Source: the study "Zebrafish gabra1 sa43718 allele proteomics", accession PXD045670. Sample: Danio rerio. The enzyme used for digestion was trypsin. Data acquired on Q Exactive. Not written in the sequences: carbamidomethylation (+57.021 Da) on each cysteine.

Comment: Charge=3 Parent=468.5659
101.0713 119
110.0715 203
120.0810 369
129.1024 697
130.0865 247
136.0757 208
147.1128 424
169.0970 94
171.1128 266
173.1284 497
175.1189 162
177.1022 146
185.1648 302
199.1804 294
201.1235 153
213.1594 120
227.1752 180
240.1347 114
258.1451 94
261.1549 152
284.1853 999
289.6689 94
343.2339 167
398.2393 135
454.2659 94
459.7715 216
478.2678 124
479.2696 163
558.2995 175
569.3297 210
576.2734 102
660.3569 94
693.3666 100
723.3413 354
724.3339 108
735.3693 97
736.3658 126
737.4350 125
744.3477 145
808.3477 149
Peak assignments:
| m/z | ion |
|---|---|
| 147.1128 | y1 |
| 261.1549 | y2 |
| 808.3477 | y7 |
| 227.1752 | b2 |
| 398.2393 | b4 |
| 129.1024 | y1-H2O |
| 130.0865 | y1-NH3 |
| 744.3477 | y7-CH4SO |
| 478.2678 | b5-NH3 |
| 199.1804 | a2 |
Proposed peptides:
#1 ILGNPTADDM[+15.9949]VNK (90%)
Formula: C58H98N16O22S
Theoretical neutral mass: 1402.6762 Da
Bonds covered: 5 of 12
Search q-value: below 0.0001
Source protein: Myosin, light chain 1, alkali; skeletal, fast (myl1, Q6P0G6)
Position in protein: 90-102
Protein's organism: Danio rerio